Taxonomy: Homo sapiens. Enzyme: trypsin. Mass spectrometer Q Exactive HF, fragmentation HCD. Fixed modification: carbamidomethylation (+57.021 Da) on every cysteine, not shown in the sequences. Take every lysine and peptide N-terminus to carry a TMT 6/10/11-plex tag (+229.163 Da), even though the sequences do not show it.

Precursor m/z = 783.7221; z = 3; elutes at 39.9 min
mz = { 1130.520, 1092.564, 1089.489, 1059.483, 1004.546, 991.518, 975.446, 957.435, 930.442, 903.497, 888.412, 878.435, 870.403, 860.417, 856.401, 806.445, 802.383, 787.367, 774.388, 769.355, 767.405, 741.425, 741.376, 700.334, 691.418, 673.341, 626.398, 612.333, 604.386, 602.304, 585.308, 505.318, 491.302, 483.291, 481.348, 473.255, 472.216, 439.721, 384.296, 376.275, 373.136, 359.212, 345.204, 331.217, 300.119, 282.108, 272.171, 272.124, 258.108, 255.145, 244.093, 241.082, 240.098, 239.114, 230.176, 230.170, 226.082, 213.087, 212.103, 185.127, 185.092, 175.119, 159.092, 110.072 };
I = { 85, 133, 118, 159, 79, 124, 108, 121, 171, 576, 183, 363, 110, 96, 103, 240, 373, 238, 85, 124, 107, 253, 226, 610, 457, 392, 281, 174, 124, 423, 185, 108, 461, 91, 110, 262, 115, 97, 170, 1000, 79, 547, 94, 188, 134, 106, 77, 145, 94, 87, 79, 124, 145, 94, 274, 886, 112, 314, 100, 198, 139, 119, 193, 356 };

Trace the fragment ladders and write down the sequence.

The uncharged mass of the precursor at m/z 783.7221 (3+) is 2348.144 Da.

With water plus a proton (19.018) as the starting point, the y ladder from the C-terminus reads:
y1 376.275: +357.257 = K(+229.16)
y2 491.302: +115.027 = D
y3 604.386: +113.084 = L/I
y4 691.418: +87.032 = S
y5 806.445: +115.027 = D
y6 903.497: +97.052 = P
y7 1004.546: +101.049 = T
End of the y ladder to MH+: 1344.61 = a gap, not read here

From a start of one proton (1.007), the b ions read from the N-terminal end:
b1 359.212: +358.205 = E with the terminal +229.16
b3 585.308: +226.096 = tentatively E + P, order unknown
b4 700.334: +115.026 = D
b5 787.367: +87.033 = S
b6 888.412: +101.045 = T
b7 975.446: +87.034 = S
b8 1089.489: +114.043 = N

The complement of y 1004.546 lies 256.12 from b 1089.489: a gap consistent with Q + Q

Partial sequence: E<226.096>DSTSN<256.12>TPDSLDK. I and L are not distinguished.

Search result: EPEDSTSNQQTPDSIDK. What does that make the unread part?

PE weighs 226.095, for the gap of 226.096.
QQ weighs 256.117, for the gap of 256.12.
The whole peptide comes to 2348.139 Da, against 2348.144 measured.

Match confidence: secure
Annotation: 376.275 [y1] | 491.302 [y2] | 604.386 [y3] | 691.418 [y4] | 806.445 [y5] | 903.497 [y6] | 1004.546 [y7] | 359.212 [b1] | 585.308 [b3] | 700.334 [b4] | 787.367 [b5] | 888.412 [b6] | 975.446 [b7] | 1089.489 [b8] | 769.355 [b5-H2O] | 870.403 [b6-H2O] | 957.435 [b7-H2O] | 331.217 [a1] | 860.417 [a6] | 282.108 [int. PDS-H2O] | 300.119 [int. PDS] | 472.216 [int. NQQT] | 230.170 [intact tag]